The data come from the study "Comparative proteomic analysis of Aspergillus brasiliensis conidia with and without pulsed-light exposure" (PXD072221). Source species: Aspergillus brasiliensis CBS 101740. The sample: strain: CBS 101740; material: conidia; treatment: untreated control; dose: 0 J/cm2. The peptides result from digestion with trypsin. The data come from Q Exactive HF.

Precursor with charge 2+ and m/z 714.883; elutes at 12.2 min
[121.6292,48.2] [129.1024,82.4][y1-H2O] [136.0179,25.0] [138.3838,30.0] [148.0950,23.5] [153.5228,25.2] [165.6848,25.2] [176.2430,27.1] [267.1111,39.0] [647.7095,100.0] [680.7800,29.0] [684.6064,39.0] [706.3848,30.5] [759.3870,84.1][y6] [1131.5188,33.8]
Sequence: KLDEALPEKEEK
Confidence: tentative, 60%
Lower-ranked matches: another sequence or form, tentative, 40%